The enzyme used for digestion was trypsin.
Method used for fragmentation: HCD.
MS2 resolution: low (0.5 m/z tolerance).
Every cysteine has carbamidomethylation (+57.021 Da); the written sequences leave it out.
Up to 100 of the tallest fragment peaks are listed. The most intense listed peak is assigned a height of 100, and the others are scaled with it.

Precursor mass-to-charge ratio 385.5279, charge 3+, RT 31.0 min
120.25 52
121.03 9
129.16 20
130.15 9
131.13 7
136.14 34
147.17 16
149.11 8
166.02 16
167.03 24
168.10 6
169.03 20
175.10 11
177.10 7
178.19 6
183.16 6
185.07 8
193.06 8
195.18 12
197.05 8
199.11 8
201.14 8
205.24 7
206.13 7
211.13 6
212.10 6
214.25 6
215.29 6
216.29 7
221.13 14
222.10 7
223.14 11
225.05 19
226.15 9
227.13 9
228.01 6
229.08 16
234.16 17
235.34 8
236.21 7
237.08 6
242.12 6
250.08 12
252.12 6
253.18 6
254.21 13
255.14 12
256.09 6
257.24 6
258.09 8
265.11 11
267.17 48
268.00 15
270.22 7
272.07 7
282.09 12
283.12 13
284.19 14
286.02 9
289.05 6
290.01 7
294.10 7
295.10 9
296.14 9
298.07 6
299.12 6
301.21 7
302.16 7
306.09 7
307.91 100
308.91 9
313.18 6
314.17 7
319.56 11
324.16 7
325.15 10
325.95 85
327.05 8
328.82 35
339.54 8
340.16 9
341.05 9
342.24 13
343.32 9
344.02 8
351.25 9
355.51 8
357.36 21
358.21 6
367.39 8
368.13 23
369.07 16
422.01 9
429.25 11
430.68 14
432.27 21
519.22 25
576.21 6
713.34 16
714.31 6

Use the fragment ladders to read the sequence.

Taking the precursor at m/z 385.5279 with its charge of 3+, we get a neutral mass of 1153.562 Da.

For the y series, read from the C-terminus and start from water plus a proton (19.018):
y1 147.17: +128.15 = K/Q
y2 234.16: +86.99 = S
y4 432.27: +198.11 = possibly P + T, or V + V
y5 519.22: +86.95 = S
y7 713.34: +194.12 = possibly G + H, or P + P
The last y ion falls 441.23 short of MH+, which corresponds to a stretch of undetermined residues

The steps fix <441.23><194.12>S<198.11>S(K/Q), where a mass stands for residues that they leave open.

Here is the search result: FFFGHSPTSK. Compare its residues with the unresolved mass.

441.23 Da is FFF, whose residues add up to 441.205.
194.12 Da is GH, whose residues add up to 194.080.
198.11 Da is PT, whose residues add up to 198.100.
Whole peptide: calculated 1153.556 Da, measured 1153.562.

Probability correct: 99%
Fragment annotation: 147.17: y1 | 234.16: y2 | 432.27: y4 | 519.22: y5 | 328.82: y6(2+) | 713.34: y7 | 357.36: y7(2+) | 430.68: y8(2+) | 295.10: b2 | 129.16: y1-H2O | 267.17: a2 | 120.25: immonium F | 714.31: y7 isotope